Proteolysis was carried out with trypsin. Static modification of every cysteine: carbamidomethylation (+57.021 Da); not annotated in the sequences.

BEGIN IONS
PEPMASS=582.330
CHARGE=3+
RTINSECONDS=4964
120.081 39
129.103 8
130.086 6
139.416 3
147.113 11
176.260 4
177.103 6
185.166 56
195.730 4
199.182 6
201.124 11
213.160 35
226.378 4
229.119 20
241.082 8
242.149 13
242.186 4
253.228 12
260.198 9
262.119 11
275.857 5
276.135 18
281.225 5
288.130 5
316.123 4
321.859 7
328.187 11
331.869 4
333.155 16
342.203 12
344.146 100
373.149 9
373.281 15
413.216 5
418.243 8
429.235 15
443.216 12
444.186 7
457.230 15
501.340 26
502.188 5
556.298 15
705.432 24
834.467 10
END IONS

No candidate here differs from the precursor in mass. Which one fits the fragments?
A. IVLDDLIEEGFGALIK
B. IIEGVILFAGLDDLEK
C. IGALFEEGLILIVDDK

The answer is A. The b and y ion matches total 8 for A, 1 for B and 2 for C.

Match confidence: 99%
Peak annotations: y(1) +K 147.113, y(2) +I 260.198, y(3) +L 373.281, y(5) +GA 501.340, y(7) +GF 705.432, y(8) +E 834.467, b(2) +IV 213.160, b(5) +LDD 556.298, y(1)-H2O 129.103, y(1)-NH3 130.086, y(2)-H2O 242.186, a(2) 185.166, internal GAL 242.149, internal GFG 262.119, internal FGA 276.135, internal VLD 328.187, internal GFGA 333.155, internal DLI 342.203, internal LDD 344.146, internal VLDD 443.216, internal LDDL 457.230, imm F 120.081